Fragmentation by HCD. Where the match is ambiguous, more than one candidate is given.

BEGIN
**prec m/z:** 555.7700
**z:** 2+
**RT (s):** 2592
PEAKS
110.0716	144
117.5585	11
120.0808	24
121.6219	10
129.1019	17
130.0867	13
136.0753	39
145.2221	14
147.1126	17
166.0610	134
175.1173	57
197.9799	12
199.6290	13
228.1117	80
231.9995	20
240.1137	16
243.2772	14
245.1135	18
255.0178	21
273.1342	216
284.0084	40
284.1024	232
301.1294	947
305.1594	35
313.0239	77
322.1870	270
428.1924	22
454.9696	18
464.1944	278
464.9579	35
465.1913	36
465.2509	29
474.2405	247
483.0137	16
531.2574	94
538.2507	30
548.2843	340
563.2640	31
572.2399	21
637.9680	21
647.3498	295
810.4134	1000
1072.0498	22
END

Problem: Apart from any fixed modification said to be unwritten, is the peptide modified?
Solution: No, nothing to report.

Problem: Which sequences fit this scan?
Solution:
1) YHYVPEFR - 99%

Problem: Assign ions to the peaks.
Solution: {"175.12": "y1", "322.19": "y2", "548.28": "y4", "647.35": "y5", "810.41": "y6", "474.24": "y7++", "301.13": "b2", "464.19": "b3", "563.26": "b4", "305.16": "y2-NH3", "531.26": "y4-NH3", "273.13": "a2", "110.07": "imm H", "120.08": "imm F", "136.08": "imm Y"}

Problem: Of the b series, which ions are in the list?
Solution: b2, b3 and b4.

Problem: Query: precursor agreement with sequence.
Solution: The m/z calculates to 555.7720, so the error is -3.6 ppm.